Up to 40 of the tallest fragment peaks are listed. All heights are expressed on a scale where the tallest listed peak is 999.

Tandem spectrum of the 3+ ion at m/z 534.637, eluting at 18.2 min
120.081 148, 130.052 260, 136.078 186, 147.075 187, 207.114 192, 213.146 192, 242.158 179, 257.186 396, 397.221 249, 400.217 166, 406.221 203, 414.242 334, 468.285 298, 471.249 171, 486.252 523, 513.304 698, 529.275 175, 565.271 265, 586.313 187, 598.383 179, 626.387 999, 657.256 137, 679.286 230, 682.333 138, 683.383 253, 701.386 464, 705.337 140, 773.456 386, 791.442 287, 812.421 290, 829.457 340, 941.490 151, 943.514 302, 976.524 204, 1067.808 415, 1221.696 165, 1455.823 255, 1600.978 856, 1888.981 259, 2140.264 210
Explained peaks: 120.08 -> Imm-F | 130.05 -> y1-NH3 | 147.08 -> y1 | 397.22 -> b4-NH3 | 406.22 -> y7-H2O²⁺ | 414.24 -> b4 | 468.29 -> internal KPEI | 486.25 -> y4 | 513.30 -> b5 | 586.31 -> y10-NH3²⁺ | 626.39 -> b6 | 683.38 -> y6-H2O | 701.39 -> y6 | 773.46 -> b7 | 812.42 -> y7-NH3 | 829.46 -> y7 | 976.52 -> y8 | 1455.82 -> b13
ID: DGKIVIFQSKPEIQ
Match confidence: 99%
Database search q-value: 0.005; Stretches of unproven order: D1-I4, S9-K10, P11-I13

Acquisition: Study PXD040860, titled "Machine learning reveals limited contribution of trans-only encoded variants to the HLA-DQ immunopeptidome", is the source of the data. Organism: Homo sapiens. Conditions of this sample: run type: fraction series; strain: IHW09013; material: HLA-homozygous B lymphoblastoid cells; medium: RPMI with 15% fetal bovine serum and sodium pyruvate; extract: HLA-DQ-bound peptides (SPVL3 antibody affinity eluate); fraction: RP-HPLC fraction 20. Which protease was used? None; the peptides were measured undigested. The experiment used TripleTOF 5600 as its mass spectrometer.